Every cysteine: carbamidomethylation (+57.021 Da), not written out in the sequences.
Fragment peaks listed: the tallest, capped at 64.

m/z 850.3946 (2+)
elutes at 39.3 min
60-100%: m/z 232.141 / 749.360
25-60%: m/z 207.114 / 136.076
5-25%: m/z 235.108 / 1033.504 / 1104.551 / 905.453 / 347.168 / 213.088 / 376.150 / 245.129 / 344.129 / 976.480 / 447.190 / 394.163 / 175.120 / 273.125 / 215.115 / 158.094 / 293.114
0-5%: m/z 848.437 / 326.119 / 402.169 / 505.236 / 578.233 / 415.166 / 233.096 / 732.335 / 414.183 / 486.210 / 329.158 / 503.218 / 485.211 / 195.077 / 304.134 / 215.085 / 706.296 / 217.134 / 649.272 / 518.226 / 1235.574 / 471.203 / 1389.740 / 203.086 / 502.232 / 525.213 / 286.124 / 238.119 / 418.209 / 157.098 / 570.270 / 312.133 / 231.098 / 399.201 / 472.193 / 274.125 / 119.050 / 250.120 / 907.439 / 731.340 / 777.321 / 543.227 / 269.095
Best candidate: AYETMAGAGVPFSAN(deam)GR
How sure: confident
Precursor error: +4.4 ppm
Bond coverage: 13 of 16
Protein: Metastasis-associated protein MTA2 (MTA2, O94776)
Residues: 561-577
Assigned peaks: y2 (232.141) | y7 (749.360) | a2 (207.114) | imm Y (136.076) | b2 (235.108) | y11 (1033.504) | y12 (1104.551) | y9 (905.453) | y3 (347.168) | int(ET-H2O) (213.088) | int(YET-H2O) (376.150) | int(PF) (245.129) | y10 (976.480) | b4-H2O (447.190) | int(YET) (394.163) | y1 (175.120) | y2-NH3 (215.115) | y1-NH3 (158.094) | int(YE) (293.114) | y8 (848.437) | y5 (505.236) | b5-H2O (578.233) | int(TM) (233.096) | y7-NH3 (732.335) | y3-H2O (329.158) | int(TMA) (304.134) | int(TM-H2O) (215.085) | b7-H2O (706.296) | int(PF-CO) (217.134) | b6-H2O (649.272) | int(PFSAN(deam)) (518.226) | y13 (1235.574) | int(MA) (203.086) | int(TMA-H2O) (286.124) | y4 (418.209) | int(GV) (157.098) | int(ET) (231.098) | y7-H2O (731.340) | b8-H2O (777.321)

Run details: The specimen is from Homo sapiens. Proteins were digested with trypsin. Acquired with HCD fragmentation.